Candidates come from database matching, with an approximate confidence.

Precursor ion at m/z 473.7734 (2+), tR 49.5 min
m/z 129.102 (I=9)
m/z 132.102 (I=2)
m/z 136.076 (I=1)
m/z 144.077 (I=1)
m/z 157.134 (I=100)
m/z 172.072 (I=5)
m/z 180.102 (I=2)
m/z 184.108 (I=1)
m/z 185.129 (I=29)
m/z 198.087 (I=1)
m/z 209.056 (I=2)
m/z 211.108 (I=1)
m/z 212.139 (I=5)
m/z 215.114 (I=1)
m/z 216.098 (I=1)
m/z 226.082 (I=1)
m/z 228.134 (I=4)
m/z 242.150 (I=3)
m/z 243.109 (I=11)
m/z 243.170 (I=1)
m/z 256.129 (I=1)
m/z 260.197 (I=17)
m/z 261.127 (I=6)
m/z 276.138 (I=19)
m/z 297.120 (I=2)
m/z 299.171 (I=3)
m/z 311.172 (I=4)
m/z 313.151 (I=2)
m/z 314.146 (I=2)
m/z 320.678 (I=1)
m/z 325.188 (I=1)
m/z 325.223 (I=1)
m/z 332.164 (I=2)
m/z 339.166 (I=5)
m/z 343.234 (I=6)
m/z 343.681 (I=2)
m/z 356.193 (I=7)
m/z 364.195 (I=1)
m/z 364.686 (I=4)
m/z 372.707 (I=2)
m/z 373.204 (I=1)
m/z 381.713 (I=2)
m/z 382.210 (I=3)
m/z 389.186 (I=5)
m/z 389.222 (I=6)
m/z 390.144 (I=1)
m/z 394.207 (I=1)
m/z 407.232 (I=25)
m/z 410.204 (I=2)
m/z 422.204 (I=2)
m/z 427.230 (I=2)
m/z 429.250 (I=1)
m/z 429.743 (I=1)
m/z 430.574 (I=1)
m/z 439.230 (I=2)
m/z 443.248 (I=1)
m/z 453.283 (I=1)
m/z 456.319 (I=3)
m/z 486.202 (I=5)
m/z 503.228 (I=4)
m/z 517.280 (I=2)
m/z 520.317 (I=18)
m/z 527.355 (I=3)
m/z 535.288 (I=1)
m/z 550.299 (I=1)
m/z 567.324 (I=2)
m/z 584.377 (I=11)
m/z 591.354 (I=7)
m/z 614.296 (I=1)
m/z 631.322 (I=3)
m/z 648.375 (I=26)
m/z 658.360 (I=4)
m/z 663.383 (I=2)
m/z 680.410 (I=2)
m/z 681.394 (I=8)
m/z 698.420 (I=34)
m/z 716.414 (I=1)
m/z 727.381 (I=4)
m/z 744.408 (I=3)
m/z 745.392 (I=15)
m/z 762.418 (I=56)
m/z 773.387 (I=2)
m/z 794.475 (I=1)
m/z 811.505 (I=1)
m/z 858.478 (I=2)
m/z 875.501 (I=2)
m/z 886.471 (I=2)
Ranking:
1) ALNGAIM[Oxidation]KI	very high, 99%
Mods: oxidation on M7; Formula: C41H75N11O12S; Mass error: +0.5 ppm; Cleavages seen: 8 of 8; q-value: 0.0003; Neutral mass: 945.532 Da
Interpreted peaks: 132.102 [y1+], 144.077 [int NG-CO], 157.134 [a2+], 172.072 [int NG], 185.129 [b2+], 228.134 [int LN], 242.150 [int GAI], 243.109 [int NGA], 243.170 [y2-NH3+], 260.197 [y2+], 261.127 [int IM[Oxidation]], 276.138 [int M[Oxidation]K], 299.171 [b3+], 332.164 [int AIM[Oxidation]], 339.166 [b4-NH3+], 343.234 [y3-CH4SO+], 356.193 [b4+], 381.713 [y7++], 389.186 [int GAIM[Oxidation]], 389.222 [y3-H2O+], 407.232 [y3+], 410.204 [b5-NH3+], 427.230 [b5+], 429.743 [y8-NH3++], 456.319 [y4-CH4SO+], 520.317 [y4+], 527.355 [y5-CH4SO+], 584.377 [y6-CH4SO+], 591.354 [y5+], 648.375 [y6+], 698.420 [y7-CH4SO+], 745.392 [y7-NH3+], 762.418 [y7+], 811.505 [y8-CH4SO+], 858.478 [y8-NH3+], 875.501 [y8+]

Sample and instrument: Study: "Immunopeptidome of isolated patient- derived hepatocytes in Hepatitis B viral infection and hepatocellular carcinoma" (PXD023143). The sample was sourced from Homo sapiens. Enzyme field: none; sample not digested. The peptide ions were fragmented by HCD; the mass spectrometer was Orbitrap Fusion Lumos.